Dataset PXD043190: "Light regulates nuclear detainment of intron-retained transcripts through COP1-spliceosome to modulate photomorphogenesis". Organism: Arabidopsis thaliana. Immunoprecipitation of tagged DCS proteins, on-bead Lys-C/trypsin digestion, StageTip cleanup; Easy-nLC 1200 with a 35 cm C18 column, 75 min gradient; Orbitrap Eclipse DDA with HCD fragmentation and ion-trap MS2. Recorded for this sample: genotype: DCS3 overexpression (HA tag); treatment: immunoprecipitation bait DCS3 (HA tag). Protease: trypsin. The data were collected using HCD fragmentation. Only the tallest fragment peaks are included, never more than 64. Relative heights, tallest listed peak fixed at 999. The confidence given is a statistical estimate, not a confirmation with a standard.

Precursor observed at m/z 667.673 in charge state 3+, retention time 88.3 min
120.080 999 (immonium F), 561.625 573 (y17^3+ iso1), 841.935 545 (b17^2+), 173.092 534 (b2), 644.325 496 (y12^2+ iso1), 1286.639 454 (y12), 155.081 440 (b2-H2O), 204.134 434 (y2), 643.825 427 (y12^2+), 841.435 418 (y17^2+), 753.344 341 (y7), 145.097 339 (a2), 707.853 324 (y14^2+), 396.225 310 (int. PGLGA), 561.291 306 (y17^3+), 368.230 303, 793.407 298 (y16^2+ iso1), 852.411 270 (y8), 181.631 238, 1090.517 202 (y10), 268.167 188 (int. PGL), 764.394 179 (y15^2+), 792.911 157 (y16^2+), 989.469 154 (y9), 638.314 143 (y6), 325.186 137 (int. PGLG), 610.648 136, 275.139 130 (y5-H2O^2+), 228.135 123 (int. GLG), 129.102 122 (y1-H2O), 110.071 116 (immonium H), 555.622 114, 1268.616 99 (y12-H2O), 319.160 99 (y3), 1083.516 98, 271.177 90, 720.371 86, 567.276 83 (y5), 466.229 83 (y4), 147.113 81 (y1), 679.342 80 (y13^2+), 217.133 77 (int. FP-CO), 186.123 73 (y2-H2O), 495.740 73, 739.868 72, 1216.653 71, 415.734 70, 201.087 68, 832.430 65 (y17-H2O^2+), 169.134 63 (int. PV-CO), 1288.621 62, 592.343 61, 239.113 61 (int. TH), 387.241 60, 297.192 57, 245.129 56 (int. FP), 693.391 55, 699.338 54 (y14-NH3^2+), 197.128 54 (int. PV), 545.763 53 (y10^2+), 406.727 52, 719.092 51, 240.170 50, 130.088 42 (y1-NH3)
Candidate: TAFPGLGAPVTHVDATFDGK, 99%
PTMs: none
Monoisotopic mass: 2000.0003 Da
Explained intensity: 85%
Backbone bonds with an ion: 17 of 19
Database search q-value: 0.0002
Neutral mass: 1999.997 Da
Residues the ladder does not order: T1-A2, P9-V10